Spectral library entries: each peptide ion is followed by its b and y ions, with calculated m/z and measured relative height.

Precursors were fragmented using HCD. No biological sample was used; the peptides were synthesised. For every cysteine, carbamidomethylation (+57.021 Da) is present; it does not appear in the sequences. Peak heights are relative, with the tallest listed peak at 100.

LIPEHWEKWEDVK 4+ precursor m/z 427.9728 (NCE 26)
147.113 18 y1
227.175 17 b2
246.181 81 y2
338.669 1 y5(2+)
361.208 3 y3
402.716 2 y6(2+)
419.540 2 y9(3+)
462.554 1 y10(3+)
467.237 1 y7(2+)
490.251 5 y4
494.905 100 y11(3+)
532.600 2 y12(3+)
560.277 5 y8(2+)
628.807 21 y9(2+)
676.330 14 y5
693.328 11 y10(2+)
741.854 6 y11(2+)
804.425 4 y6
933.468 2 y7
1119.547 2 y8

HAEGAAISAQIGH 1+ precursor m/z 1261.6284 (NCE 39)
156.077 35 y1
209.103 100 b2
213.098 48 y2
326.182 21 y3
338.146 21 b3
395.167 18 b4
454.241 5 y4
466.204 56 b5
525.278 8 y5
537.242 94 b6
612.310 10 y6
650.326 37 b7
737.358 17 b8
808.395 12 b9
936.453 16 b10

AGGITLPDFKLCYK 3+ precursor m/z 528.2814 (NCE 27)
129.066 11 b2
147.113 3 y1
186.087 9 b3
299.171 6 b4
310.176 3 y2
400.219 2 b5
429.731 9 y6(2+)
470.207 3 y3
487.244 1 y7(2+)
500.777 1 b10(2+)
513.303 1 b6
535.771 100 y8(2+)
583.291 5 y4
592.313 18 y9(2+)
642.836 52 y10(2+)
699.378 6 y11(2+)
711.386 3 y5
718.866 1 b13(2+)
727.889 17 y12(2+)
756.400 22 y13(2+)
858.454 4 y6
973.481 3 y7
1070.534 41 y8
1183.618 2 y9
1284.666 1 y10

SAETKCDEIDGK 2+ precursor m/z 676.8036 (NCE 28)
147.113 2 y1
159.076 2 b2
204.134 4 y2
319.161 1 y3
533.248 3 y9(2+)
597.769 1 y10(2+)
676.315 100 y6
836.345 1 y7
964.440 1 y8
1065.488 2 y9
1149.473 2 b10
1206.494 1 b11

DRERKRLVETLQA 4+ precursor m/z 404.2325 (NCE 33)
218.114 2 y2
272.135 1 b2
279.143 2 b4(2+)
281.163 1 b6(3+)
318.858 2 b7(3+)
351.881 3 b8(3+)
394.895 56 b9(3+)
401.178 2 b3
421.241 2 b6(2+)
428.577 100 b10(3+)
466.272 47 b11(3+)
500.299 1 y12(3+)
508.958 12 b12(3+)
527.317 2 b8(2+)
591.839 10 b9(2+)
642.363 12 b10(2+)
698.905 5 b11(2+)

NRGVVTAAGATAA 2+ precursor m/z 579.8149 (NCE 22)
161.092 24 y2
262.140 28 y3
271.151 1 b2
333.177 3 y4
349.701 2 b7(2+)
385.219 9 b8(2+)
390.198 8 y5
413.730 40 b9(2+)
427.241 11 b4
449.249 60 b10(2+)
461.235 7 y6
499.773 100 b11(2+)
532.273 4 y7
535.291 29 b12(2+)
627.357 7 b6
633.320 6 y8
698.394 15 b7
732.389 3 y9
769.432 25 b8
826.453 12 b9
897.490 47 b10
998.538 22 b11

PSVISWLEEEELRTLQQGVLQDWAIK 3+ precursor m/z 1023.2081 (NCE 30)
147.113 13 y1
185.092 44 b2
260.197 12 y2
284.160 100 b3
331.234 14 y3
397.245 38 b4
484.277 20 b5
517.313 45 y4
632.340 12 y5
643.349 4 y11(2+)
670.356 10 b6
760.399 10 y6
783.440 4 b7
784.901 7 b13(2+)
828.465 3 y14(2+)
873.483 14 y7
885.007 11 y15(2+)
912.483 3 b8
949.528 12 y16(2+)
1014.050 17 y17(2+)
1029.573 17 y9
1048.537 4 b18(2+)
1078.571 24 y18(2+)
1143.092 52 y19(2+)
1157.631 13 y10
1199.634 65 y20(2+)
1285.690 5 y11
1292.674 45 y21(2+)
1336.190 96 y22(2+)
1392.732 44 y23(2+)
1442.266 10 y24(2+)
1485.782 13 y25(2+)

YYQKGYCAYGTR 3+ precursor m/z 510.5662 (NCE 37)
175.119 25 y1
276.167 2 y2
327.134 4 b2
333.188 43 y3
496.251 54 y4
538.253 14 y9(2+)
567.289 47 y5
640.309 2 b5
727.319 40 y6
890.383 17 y7
947.404 100 y8
1075.499 28 y9